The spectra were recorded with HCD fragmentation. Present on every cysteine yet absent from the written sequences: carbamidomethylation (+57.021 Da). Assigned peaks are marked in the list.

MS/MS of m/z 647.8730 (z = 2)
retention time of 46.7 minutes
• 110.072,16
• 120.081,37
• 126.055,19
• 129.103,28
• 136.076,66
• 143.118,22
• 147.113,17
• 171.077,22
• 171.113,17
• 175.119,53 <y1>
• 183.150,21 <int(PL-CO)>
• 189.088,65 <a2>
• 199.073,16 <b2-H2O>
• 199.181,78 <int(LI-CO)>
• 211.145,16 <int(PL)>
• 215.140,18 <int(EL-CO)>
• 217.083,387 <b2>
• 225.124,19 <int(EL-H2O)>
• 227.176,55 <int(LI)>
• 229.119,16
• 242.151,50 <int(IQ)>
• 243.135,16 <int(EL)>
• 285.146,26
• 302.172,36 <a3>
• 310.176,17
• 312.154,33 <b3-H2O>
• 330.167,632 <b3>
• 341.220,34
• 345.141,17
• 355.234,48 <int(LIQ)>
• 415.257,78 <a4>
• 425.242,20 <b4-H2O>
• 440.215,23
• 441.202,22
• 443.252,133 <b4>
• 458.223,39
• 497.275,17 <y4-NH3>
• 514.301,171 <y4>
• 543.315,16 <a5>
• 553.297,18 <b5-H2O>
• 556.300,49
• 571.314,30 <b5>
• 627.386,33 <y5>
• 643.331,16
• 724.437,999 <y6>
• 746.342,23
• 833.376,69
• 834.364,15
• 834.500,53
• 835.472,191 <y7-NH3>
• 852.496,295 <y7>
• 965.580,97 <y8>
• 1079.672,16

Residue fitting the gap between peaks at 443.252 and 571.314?
The match is glutamine (Q): gap 128.062, residue mass 128.059.

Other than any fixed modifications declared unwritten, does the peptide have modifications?
No modifications to list.

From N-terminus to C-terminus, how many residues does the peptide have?
Number of residues: 11.

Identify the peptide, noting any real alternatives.
SELIQPLPLER
Estimated probability: 99%
Also possible: -

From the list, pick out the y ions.
y1, y4, y5, y6, y7 and y8.

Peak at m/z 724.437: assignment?
Identity of m/z 724.437: y6 - the last 6 residues (PLPLER), charge 1+.